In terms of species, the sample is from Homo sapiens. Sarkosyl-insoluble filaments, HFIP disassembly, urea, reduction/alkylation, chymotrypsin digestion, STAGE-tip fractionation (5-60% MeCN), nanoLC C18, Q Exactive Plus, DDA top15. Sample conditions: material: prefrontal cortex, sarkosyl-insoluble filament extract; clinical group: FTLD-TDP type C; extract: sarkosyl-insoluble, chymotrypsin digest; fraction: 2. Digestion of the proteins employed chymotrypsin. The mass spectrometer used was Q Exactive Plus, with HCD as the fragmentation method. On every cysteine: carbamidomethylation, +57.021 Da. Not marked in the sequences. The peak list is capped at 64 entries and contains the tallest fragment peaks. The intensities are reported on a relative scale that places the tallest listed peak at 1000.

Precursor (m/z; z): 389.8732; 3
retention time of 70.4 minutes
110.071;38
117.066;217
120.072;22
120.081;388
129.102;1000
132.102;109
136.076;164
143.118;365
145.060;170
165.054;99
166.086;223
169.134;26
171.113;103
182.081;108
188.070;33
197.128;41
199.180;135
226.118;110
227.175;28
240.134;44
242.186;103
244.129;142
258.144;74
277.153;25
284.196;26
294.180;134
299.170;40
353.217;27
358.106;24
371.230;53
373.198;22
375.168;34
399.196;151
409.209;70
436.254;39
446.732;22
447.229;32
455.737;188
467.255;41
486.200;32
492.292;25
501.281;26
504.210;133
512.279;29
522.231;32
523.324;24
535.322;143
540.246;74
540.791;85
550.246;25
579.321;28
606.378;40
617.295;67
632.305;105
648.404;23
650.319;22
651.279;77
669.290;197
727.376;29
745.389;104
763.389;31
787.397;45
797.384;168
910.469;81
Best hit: SGILKEMDKF (confidence 99%)
PTMs: none
Elemental formula: C52H86N12O16S
Theoretical neutral mass: 1166.6005 Da
Share of listed intensity explained: 57%
Cleavages seen: 9 of 9
Precursor neutral mass: 1166.598 Da
Peak labels: 117.066 a(2), 120.081 Imm-F, 143.118 internal-GI-CO, 145.060 b(2), 166.086 y(1), 171.113 internal-GI, 199.180 internal-IL-CO, 227.175 internal-IL, 240.134 b(3)-H2O, 242.186 internal-LK, 244.129 internal-DK, 258.144 b(3), 277.153 y(2)-NH3, 284.196 internal-GIL, 294.180 y(2), 353.217 b(4)-H2O, 371.230 b(4), 375.168 internal-MDK, 399.196 y(6)++, 409.209 y(3), 446.732 y(7)-H2O++, 447.229 y(7)-NH3++, 455.737 y(7)++, 504.210 internal-KEMD, 512.279 y(8)++, 540.246 y(4), 540.791 y(9)++, 651.279 y(5)-H2O, 669.290 y(5), 797.384 y(6), 910.469 y(7)